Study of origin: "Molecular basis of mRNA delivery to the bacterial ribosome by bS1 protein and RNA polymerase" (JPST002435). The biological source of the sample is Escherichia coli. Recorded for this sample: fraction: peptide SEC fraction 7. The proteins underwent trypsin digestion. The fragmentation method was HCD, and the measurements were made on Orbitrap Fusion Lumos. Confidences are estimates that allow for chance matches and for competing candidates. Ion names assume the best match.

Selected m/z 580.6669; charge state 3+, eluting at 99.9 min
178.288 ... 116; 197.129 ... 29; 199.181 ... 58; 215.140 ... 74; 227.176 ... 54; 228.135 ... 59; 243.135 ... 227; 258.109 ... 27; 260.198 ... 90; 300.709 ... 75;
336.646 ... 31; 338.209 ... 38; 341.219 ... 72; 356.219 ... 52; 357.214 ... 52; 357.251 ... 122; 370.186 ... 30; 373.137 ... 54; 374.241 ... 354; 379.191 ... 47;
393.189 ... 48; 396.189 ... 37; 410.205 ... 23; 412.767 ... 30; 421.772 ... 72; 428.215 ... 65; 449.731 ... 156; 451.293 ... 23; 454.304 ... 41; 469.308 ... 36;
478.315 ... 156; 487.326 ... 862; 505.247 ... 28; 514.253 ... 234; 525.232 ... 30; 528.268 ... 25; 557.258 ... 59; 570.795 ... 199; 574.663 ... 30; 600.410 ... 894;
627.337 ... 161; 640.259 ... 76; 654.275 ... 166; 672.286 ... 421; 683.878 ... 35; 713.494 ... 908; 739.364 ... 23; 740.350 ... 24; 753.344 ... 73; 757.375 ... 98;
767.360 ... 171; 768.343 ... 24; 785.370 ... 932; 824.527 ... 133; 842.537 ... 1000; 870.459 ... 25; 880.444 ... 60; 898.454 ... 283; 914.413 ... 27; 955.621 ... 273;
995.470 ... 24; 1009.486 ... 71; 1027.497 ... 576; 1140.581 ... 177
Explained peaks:
| m/z | ion |
|---|---|
| 199.18 | internal-IL-CO |
| 215.14 | internal-LE-CO |
| 227.18 | internal-IL |
| 228.14 | internal-VQ |
| 243.14 | internal-LE |
| 258.11 | internal-QE |
| 260.20 | y(2)+ |
| 300.71 | y(5)++ |
| 338.21 | internal-ILE-H2O |
| 341.22 | internal-LLN |
| 356.22 | internal-ILE |
| 357.21 | y(3)-NH3+ |
| 357.25 | y(6)++ |
| 373.14 | internal-QED |
| 374.24 | y(3)+ |
| 410.21 | b(4)-H2O+ |
| 412.77 | y(7)-H2O++ |
| 421.77 | y(7)++ |
| 428.22 | b(4)+ |
| 454.30 | internal-ILLN |
| 469.31 | y(8)-H2O++ |
| 478.32 | y(8)++ |
| 487.33 | y(4)+ |
| 557.26 | b(5)+ |
| 574.66 | precursor-H2O+++ |
| 600.41 | y(5)+ |
| 654.28 | b(6)-H2O+ |
| 672.29 | b(6)+ |
| 713.49 | y(6)+ |
| 757.38 | a(7)+ |
| 767.36 | b(7)-H2O+ |
| 768.34 | b(7)-NH3+ |
| 785.37 | b(7)+ |
| 824.53 | y(7)-H2O+ |
| 842.54 | y(7)+ |
| 870.46 | a(8)+ |
| 880.44 | b(8)-H2O+ |
| 898.45 | b(8)+ |
| 955.62 | y(8)+ |
| 1009.49 | b(9)-H2O+ |
| 1027.50 | b(9)+ |
| 1140.58 | b(10)+ |
Proposed sequence: E[Methyl]GVQEDILEILLNLK
Est. probability: 75%
Competing matches: EGVQE[Methyl]DILEILLNLK, 5%
Same sequence; the site is what is uncertain.